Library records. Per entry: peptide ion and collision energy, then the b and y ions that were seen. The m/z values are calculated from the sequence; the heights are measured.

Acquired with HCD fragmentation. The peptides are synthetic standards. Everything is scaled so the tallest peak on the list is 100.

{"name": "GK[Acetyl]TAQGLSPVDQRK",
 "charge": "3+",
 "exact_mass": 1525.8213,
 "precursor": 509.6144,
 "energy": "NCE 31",
 "msms": [[147.113, 2, "y1"], [228.134, 59, "b2"], [264.642, 1, "b5^2+"], [293.153, 1, "b6^2+"], [303.214, 2, "y2"], [323.188, 1, "y5^2+"], [329.182, 22, "b3"], [371.714, 58, "y6^2+"], [400.219, 1, "b4"], [415.230, 28, "y7^2+"], [431.272, 47, "y3"], [471.772, 2, "y8^2+"], [491.272, 4, "b10^2+"], [500.283, 21, "y9^2+"], [528.278, 4, "b5"], [546.299, 28, "y4"], [564.312, 22, "y10^2+"], [585.299, 10, "b6"], [599.831, 38, "y11^2+"], [645.368, 17, "y5"], [650.354, 97, "y12^2+"], [698.383, 3, "b7"], [742.421, 100, "y6"], [829.453, 69, "y7"], [942.537, 10, "y8"], [981.536, 2, "b10"], [999.558, 36, "y9"], [1127.617, 4, "y10"]]}

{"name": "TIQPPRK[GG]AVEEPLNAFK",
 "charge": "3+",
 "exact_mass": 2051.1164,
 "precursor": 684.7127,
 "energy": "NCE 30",
 "msms": [[147.113, 5, "y1"], [215.139, 17, "b2"], [240.134, 2, "y4^2+"], [294.181, 5, "y2"], [343.198, 7, "b3"], [345.203, 3, "y6^2+"], [365.218, 3, "y3"], [479.261, 6, "y4"], [689.398, 17, "y6"], [758.418, 1, "y12^2+"], [806.944, 8, "y13^2+"], [818.441, 5, "y7"], [855.470, 100, "y14^2+"], [919.500, 29, "y15^2+"], [947.483, 7, "y8"], [1046.552, 2, "y9"]]}

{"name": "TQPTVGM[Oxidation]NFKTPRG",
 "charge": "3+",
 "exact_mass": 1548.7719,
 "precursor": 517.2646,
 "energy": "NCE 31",
 "msms": [[230.114, 38, "b2"], [329.193, 11, "y3"], [410.227, 1, "y7^2+"], [430.241, 11, "y4"], [483.745, 1, "y8^2+"], [512.256, 13, "y9^2+"], [558.336, 7, "y5"], [561.790, 22, "y10^2+"], [612.314, 21, "y11^2+"], [660.840, 100, "y12^2+"], [705.404, 3, "y6"], [819.447, 4, "y7"], [1023.504, 7, "y9"], [1122.572, 3, "y10"], [1223.620, 2, "y11"]]}

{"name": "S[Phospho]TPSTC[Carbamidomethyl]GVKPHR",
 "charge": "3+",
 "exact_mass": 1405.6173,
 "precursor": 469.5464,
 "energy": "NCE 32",
 "msms": [[175.119, 18, "y1"], [205.119, 5, "y3^2+"], [269.166, 3, "y4^2+"], [312.178, 3, "y2"], [347.211, 1, "y6^2+"], [409.231, 52, "y3"], [427.227, 12, "y7^2+"], [477.751, 22, "y8^2+"], [521.267, 66, "y9^2+"], [537.326, 14, "y4"], [569.793, 100, "y10^2+"], [620.317, 3, "y11^2+"], [636.394, 3, "y5"], [693.415, 12, "y6"], [853.446, 8, "y7"], [954.494, 5, "y8"], [1041.526, 5, "y9"]]}

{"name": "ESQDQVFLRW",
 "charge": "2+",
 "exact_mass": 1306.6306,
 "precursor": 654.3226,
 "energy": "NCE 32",
 "msms": [[205.097, 20, "y1"], [217.082, 22, "b2"], [345.140, 12, "b3"], [361.198, 46, "y2"], [460.167, 8, "b4"], [474.282, 33, "y3"], [552.278, 3, "b9^2+"], [588.226, 5, "b5"], [621.351, 100, "y4"], [720.419, 54, "y5"], [848.478, 46, "y6"], [963.505, 57, "y7"], [1091.563, 25, "y8"], [1103.548, 7, "b9"]]}

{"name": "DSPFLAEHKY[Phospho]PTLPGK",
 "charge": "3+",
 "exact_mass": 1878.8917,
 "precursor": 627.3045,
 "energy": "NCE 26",
 "msms": [[147.113, 7, "y1"], [203.066, 21, "b2"], [301.187, 31, "y3"], [447.187, 3, "b4"], [492.252, 7, "y8^2+"], [560.781, 10, "y9^2+"], [612.372, 7, "y6"], [625.302, 3, "y10^2+"], [660.821, 34, "y11^2+"], [717.363, 52, "y12^2+"], [790.897, 48, "y13^2+"], [839.424, 100, "y14^2+"], [855.401, 7, "y7"]]}

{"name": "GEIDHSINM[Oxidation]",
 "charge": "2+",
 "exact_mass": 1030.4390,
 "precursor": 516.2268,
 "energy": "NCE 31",
 "msms": [[166.053, 100, "y1"], [187.071, 55, "b2"], [280.096, 54, "y2"], [300.155, 16, "b3"], [552.241, 26, "b5"], [639.273, 45, "b6"], [732.298, 12, "y6"], [752.357, 27, "b7"], [845.382, 23, "y7"], [866.400, 33, "b8"]]}

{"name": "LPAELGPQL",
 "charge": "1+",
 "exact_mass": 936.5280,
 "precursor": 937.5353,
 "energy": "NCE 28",
 "msms": [[211.144, 6, "b2"], [260.160, 8, "y2"], [282.181, 5, "b3"], [357.213, 100, "y3"], [411.224, 94, "b4"], [414.235, 57, "y4"], [524.308, 75, "b5"], [527.319, 47, "y5"], [581.329, 61, "b6"], [656.361, 11, "y6"], [678.382, 5, "b7"], [727.398, 5, "y7"], [806.441, 40, "b8"], [824.451, 44, "y8"]]}

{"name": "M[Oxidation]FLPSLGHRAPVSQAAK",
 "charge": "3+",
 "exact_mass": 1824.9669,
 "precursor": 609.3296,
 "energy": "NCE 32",
 "msms": [[147.113, 6, "y1"], [218.150, 4, "y2"], [289.187, 3, "y3"], [295.111, 21, "b2"], [408.195, 22, "b3"], [417.246, 1, "y4"], [504.278, 2, "y5"], [561.312, 4, "y11^2+"], [617.854, 3, "y12^2+"], [661.370, 6, "y13^2+"], [700.399, 2, "y7"], [709.897, 100, "y14^2+"], [766.439, 23, "y15^2+"], [771.436, 2, "y8"], [839.973, 5, "y16^2+"], [1121.617, 1, "y11"]]}